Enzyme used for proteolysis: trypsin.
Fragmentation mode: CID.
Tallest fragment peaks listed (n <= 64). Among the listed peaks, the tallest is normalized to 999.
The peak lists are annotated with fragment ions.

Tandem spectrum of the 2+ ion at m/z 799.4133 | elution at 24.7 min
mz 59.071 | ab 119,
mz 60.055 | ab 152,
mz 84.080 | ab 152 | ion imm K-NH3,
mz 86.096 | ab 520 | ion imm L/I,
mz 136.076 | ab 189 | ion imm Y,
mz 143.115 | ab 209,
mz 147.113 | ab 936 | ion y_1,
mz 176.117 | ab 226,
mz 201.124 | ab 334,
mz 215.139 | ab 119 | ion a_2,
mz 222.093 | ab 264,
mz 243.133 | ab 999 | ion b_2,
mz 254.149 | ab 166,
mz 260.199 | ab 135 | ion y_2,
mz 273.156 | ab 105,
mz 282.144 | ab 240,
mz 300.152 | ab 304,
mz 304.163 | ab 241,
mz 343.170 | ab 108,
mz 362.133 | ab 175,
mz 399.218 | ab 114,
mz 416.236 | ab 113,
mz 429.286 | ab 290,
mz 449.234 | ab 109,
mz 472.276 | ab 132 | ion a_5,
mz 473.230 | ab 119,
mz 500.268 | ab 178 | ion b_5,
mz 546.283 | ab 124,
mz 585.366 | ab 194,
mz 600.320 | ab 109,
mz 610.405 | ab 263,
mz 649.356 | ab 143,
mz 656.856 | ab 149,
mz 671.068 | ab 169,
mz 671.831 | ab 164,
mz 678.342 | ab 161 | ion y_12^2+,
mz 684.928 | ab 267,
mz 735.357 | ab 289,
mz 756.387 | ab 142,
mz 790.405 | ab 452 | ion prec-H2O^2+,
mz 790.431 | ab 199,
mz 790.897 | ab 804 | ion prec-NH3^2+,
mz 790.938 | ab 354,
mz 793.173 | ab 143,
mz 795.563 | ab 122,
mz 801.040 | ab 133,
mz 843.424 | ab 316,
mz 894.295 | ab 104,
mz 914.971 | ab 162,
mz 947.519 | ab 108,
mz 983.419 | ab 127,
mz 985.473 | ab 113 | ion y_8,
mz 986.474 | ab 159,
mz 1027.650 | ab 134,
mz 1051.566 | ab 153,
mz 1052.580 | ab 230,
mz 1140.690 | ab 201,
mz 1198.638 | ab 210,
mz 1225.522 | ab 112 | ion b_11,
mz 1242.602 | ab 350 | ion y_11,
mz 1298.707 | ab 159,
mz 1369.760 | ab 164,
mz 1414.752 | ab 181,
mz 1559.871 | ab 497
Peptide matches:
  LEISGLPENAYLLK with a calcium ion in place of two protons (+37.947 Da) (unlocalised) [probable, 90%]